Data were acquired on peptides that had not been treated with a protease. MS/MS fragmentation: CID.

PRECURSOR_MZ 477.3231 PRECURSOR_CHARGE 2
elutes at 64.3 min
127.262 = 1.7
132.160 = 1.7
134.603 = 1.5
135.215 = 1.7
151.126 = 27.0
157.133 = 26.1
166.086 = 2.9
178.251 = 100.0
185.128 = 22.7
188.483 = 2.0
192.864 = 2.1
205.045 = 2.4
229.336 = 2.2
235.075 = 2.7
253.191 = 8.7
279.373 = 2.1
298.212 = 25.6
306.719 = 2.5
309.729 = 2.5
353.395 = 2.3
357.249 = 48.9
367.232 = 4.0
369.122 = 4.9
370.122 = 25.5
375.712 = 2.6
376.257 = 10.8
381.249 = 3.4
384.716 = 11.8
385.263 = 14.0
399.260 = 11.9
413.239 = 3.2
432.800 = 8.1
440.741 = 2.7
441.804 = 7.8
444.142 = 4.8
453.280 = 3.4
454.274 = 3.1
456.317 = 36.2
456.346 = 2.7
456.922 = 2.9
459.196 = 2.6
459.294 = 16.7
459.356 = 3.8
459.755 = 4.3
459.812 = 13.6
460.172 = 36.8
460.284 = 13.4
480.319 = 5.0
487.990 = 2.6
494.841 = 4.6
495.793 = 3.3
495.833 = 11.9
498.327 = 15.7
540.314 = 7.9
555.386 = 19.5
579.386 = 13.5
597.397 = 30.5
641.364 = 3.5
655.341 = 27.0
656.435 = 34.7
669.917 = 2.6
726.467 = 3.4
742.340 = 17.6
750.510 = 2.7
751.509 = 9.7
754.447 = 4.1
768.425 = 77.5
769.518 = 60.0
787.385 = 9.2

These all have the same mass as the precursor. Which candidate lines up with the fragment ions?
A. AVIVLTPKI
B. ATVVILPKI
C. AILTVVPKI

AILTVVPKI, listed as C. Per candidate, the matched b and y ions number 3 for A, 3 for B and 12 for C.

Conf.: high, 99%
Assignments:
* 357.249 = y3
* 456.317 = y4
* 555.386 = y5
* 656.435 = y6
* 769.518 = y7
* 385.263 = y7++
* 441.804 = y8++
* 185.128 = b2
* 298.212 = b3
* 399.260 = b4
* 498.327 = b5
* 597.397 = b6
* 751.509 = y7-H2O
* 376.257 = y7-H2O++
* 432.800 = y8-H2O++
* 381.249 = b4-H2O
* 480.319 = b5-H2O
* 579.386 = b6-H2O
* 157.133 = a2
Another precursor seems to contribute: ALLDSAHLL/2 at m/z 476.78, with b4 413.239, y4 453.280, y5 540.314, y6 655.341, y7 768.425